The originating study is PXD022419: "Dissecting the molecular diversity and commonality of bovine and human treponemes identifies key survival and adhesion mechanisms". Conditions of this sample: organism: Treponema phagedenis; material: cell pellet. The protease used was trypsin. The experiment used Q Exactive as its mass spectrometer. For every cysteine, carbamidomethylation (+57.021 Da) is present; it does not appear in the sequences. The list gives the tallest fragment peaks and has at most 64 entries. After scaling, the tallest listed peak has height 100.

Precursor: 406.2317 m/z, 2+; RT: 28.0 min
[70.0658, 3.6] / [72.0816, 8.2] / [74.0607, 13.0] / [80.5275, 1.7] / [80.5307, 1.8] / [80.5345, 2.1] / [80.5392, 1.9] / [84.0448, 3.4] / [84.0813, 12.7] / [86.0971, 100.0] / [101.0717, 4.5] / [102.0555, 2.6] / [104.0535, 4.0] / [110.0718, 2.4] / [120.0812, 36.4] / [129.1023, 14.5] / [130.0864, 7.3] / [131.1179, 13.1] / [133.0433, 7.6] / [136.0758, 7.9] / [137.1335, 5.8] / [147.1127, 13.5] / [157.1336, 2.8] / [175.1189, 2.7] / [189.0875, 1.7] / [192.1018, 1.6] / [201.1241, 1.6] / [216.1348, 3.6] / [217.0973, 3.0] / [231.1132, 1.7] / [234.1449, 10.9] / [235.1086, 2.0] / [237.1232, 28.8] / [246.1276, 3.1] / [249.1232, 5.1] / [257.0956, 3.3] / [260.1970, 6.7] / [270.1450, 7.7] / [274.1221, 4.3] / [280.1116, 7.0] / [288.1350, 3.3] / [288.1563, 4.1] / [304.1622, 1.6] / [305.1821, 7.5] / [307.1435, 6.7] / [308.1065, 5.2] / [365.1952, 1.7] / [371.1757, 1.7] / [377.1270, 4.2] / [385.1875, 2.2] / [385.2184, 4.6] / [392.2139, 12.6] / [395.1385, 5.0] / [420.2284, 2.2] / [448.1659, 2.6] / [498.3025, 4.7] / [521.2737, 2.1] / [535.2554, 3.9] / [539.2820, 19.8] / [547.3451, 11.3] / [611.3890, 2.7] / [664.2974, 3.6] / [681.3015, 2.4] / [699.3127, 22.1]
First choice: TYSTVLK, 0.95
Modified residues: none | Formula: C37H62N8O12 | Calculated monoisotopic mass: 810.4487 Da | Precursor mass error: +0.2 ppm | Matched intensity: 47% | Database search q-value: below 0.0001 | Source protein: ATPase (FUT82_06425, A0A0B7GVU4) | Location: 112-118 | Neutral mass: 810.449 Da | Order not fixed by the main ion series: T1-Y2, S3-V5
Peak assignments:
imm(V): 72.0816
a1: 74.0607
imm(K-NH3): 84.0813
imm(L/I): 86.0971
y1-H2O: 129.1023
y1-NH3: 130.0864
imm(Y): 136.0758
y1: 147.1127
a2: 237.1232
y2: 260.1970
int. STV-H2O: 270.1450
int. STV: 288.1563
y5: 547.3451
Likely interfering peptide: ICFSASK [z=2] - y2 234.1449, b2 274.1221, y3 305.1821, y4 392.2139, y5 539.2820, y6 699.3127